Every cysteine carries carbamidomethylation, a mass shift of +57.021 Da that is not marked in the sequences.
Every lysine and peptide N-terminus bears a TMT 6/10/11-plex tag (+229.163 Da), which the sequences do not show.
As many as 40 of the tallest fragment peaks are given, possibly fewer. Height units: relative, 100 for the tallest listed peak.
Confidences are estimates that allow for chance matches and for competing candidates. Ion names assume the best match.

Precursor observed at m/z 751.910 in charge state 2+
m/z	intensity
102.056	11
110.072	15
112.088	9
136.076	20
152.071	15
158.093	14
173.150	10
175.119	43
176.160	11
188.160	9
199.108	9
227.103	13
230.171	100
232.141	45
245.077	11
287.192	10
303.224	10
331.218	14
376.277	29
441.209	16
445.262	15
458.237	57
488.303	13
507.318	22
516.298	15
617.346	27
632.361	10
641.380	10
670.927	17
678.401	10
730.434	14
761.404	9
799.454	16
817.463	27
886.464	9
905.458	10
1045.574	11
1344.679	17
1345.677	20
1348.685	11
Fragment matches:
mz,ion
175.12,y1
232.14,y2
458.24,y4
886.46,y8
331.22,b1
445.26,b2
516.30,b3
617.35,b4
730.43,b5
817.46,b6
1045.57,b8
158.09,y1-NH3
441.21,y4-NH3
799.45,b6-H2O
303.22,a1
488.30,a3
199.11,int(EP-CO)
227.10,int(EP)
102.06,immonium E
112.09,immonium R-NH3
230.17,tag ion
Top hit: TNATLSVEPEGR
Confidence: 99%
Modifications: only the fixed ones | Monoisotopic mass: 1501.7939 Da | Matched intensity: 65% | Bond coverage: 9 of 11 | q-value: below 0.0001 | From protein: Acyl-coenzyme A thioesterase 2, mitochondrial (Acot2, Q9QYR9) | Residues: 42-53 | Neutral mass: 1501.805 Da

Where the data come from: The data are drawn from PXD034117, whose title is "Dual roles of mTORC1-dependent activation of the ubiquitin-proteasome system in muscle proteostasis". Sampled organism(s): Mus musculus. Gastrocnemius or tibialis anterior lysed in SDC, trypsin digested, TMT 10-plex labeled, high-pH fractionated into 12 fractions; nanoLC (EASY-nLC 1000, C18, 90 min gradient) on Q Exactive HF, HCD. Proteolytic enzyme: trypsin. Measurements were performed with Q Exactive HF as the instrument.